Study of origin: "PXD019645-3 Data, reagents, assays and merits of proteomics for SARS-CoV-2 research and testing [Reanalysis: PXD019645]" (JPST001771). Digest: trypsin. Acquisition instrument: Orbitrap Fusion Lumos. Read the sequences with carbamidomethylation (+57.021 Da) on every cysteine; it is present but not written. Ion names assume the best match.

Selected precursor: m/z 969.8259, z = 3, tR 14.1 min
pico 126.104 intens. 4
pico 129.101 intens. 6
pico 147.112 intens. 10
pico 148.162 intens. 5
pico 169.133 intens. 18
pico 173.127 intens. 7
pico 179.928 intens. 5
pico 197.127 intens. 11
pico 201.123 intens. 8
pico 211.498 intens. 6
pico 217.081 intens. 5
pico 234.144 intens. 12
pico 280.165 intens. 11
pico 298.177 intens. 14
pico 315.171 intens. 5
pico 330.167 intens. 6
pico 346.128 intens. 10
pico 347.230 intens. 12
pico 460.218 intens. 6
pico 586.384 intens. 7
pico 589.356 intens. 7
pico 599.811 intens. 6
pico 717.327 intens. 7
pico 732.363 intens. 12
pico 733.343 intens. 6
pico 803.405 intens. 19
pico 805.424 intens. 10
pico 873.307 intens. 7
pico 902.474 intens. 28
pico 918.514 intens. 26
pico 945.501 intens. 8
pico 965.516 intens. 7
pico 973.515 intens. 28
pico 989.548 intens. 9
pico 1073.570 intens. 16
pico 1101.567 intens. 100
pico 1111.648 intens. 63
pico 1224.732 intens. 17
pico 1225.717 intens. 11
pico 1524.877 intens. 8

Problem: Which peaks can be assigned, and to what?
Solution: y1-H2O = 129.101; y1 = 147.112; internal PV-CO = 169.133; a2 = 173.127; internal PV = 197.127; b2 = 201.123; internal ES = 217.081; y2 = 234.144; internal PVT-H2O = 280.165; internal PVT = 298.177; internal VTE = 330.167; y3 = 347.230; y5 = 589.356; b11²⁺ = 599.811; b6 = 732.363; b7 = 803.405; y7 = 805.424; b8 = 902.474; y8 = 918.514; b9 = 973.515; y9 = 989.548; a10 = 1073.570; b10 = 1101.567

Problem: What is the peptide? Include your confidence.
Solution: SLYRPDAVAQPVTEDEFALESEIISK
Match confidence: very high, 99%

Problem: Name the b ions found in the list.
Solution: b2, b6, b7, b8, b9, b10 and b11.

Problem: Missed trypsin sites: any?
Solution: No missed cleavages.

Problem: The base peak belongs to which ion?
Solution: mz=1101.567; ion=b10; description=the first 10 residues (SLYRPDAVAQ), charge 1+

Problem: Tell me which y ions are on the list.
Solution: y1, y2, y3, y5, y7, y8 and y9.